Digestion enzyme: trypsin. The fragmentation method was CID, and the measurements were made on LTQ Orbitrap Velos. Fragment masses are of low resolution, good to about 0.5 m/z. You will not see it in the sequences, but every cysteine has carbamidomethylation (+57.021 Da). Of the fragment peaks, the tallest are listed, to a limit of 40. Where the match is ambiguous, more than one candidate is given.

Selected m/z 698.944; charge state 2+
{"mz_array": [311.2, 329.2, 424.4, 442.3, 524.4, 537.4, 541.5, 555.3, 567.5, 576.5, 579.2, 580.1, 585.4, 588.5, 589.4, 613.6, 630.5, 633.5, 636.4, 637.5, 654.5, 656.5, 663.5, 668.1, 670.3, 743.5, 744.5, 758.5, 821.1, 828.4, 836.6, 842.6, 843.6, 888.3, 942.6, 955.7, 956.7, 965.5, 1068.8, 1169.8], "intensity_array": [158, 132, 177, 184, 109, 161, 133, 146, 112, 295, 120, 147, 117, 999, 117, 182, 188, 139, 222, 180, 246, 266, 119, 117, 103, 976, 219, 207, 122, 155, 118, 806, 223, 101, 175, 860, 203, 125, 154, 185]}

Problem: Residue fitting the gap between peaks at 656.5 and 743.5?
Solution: The residue matching the gap of 87.0 is serine (S), residue mass 87.0.

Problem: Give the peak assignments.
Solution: 311.2 -> b3-H2O; 329.2 -> b3; 424.4 -> b4-H2O; 442.3 -> b4; 537.4 -> b5-H2O; 541.5 -> y5-H2O; 555.3 -> b5; 585.4 -> y11(2+); 636.4 -> b6-H2O; 654.5 -> b6; 656.5 -> y6; 743.5 -> y7; 744.5 -> y7 isotope; 842.6 -> y8; 843.6 -> y8 isotope; 955.7 -> y9; 956.7 -> y9 isotope; 1068.8 -> y10; 1169.8 -> y11

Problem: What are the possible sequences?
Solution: INTILVSPVIVTK
Confidence in the match: firm

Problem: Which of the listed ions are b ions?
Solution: b3, b4, b5 and b6.

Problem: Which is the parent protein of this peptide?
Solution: 46 kDa surface antigen (p46, P0C0J7, Mesomycoplasma hyopneumoniae), residues 396 to 408.